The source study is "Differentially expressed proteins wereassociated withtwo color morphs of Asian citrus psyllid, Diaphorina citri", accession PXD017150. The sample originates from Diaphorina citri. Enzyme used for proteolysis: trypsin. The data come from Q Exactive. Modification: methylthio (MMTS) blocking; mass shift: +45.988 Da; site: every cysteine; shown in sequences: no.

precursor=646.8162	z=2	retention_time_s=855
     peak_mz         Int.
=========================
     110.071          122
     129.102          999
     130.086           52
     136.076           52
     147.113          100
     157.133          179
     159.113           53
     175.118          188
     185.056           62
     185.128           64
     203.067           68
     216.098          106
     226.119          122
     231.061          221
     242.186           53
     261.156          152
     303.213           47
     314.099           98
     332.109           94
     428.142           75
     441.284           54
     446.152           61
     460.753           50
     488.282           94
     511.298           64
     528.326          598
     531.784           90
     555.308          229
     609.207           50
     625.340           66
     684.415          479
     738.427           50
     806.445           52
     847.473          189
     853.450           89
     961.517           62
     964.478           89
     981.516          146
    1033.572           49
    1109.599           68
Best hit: DDTNYGVPQKR
Estimated probability: 99%
Lower-ranked matches: none in contention
Elemental formula: C54H85N17O20
Calculated monoisotopic mass: 1291.6157 Da
Cleavages seen: 7 of 10
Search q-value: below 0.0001
Precursor neutral mass: 1291.618 Da
Residues whose order the peaks leave open: G6-V7, P8-Q9
Fragment matches: y(4) (528.33), y(6) (684.42), b(2) (231.06), y(7) (847.47), y(1) (175.12), int PQ (226.12), int TN (216.10), b(3)-18 (314.10), b(3) (332.11), y(9)^2 (531.78), b(4)-18 (428.14), a(2) (203.07), y(4)-17 (511.30), y(8) (961.52), b(4) (446.15), immonium Y (136.08), b(5) (609.21), y(2) (303.21)
Probably co-isolated: ALKQDLHNINK (2+, m/z 647.37): y(1) (147.11), b(2) (185.13), y(2) (261.16), b(4) (441.28), y(4) (488.28), y(5) (625.34), y(6) (738.43), y(7) (853.45), y(8) (981.52), b(9) (1033.57), y(9) (1109.60)